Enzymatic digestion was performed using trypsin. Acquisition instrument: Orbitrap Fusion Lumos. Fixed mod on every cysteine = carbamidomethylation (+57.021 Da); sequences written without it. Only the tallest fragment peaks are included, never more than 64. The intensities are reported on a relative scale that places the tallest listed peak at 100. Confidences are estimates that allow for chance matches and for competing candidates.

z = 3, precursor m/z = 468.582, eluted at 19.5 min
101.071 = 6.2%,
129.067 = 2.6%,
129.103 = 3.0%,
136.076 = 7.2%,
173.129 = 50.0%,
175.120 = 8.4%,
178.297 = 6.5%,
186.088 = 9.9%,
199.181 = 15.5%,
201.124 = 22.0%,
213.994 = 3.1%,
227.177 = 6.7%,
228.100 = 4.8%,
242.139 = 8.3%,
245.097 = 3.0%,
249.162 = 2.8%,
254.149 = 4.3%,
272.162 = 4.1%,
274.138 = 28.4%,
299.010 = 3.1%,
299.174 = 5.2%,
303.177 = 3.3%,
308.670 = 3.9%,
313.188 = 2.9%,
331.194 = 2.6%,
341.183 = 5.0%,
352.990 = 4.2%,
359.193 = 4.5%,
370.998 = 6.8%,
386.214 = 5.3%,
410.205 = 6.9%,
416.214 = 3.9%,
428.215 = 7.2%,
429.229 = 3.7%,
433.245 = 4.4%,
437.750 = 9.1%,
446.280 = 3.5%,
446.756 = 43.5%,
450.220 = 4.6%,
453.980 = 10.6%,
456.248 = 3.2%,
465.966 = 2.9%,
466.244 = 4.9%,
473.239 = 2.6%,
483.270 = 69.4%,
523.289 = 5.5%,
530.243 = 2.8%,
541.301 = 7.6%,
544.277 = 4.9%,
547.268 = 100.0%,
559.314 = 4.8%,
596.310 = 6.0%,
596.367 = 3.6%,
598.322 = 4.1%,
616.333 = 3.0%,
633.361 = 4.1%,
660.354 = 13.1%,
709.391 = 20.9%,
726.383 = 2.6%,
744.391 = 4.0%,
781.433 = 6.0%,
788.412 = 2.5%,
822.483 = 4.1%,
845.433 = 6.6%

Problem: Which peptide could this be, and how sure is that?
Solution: TVASSLGQIPM[+15.9949]QR
Certainty: 99%
Not ruled out: none in contention

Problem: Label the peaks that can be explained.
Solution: 101.071 (immonium Q), 173.129 (a2), 175.120 (y1), 186.088 (int. GQ), 201.124 (b2), 242.139 (y4-CH4SO^2), 245.097 (int. PM[+15.9949]), 254.149 (b3-H2O), 272.162 (b3), 274.138 (y4^2), 299.174 (int. LGQ), 303.177 (y2), 341.183 (b4-H2O), 359.193 (b4), 386.214 (y3-CH4SO), 428.215 (b5-H2O), 483.270 (y4-CH4SO), 530.243 (y4-NH3), 541.301 (b6-H2O), 547.268 (y4), 559.314 (b6), 598.322 (b7-H2O), 616.333 (b7), 660.354 (y5), 726.383 (b8-H2O), 744.391 (b8), 781.433 (y7-CH4SO), 788.412 (y6), 845.433 (y7)

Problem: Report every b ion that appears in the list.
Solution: b2, b3, b4, b6, b7 and b8.

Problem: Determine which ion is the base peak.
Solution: Peak at m/z 547.268, assigned y4: the last 4 residues (PMQR), charge 1+.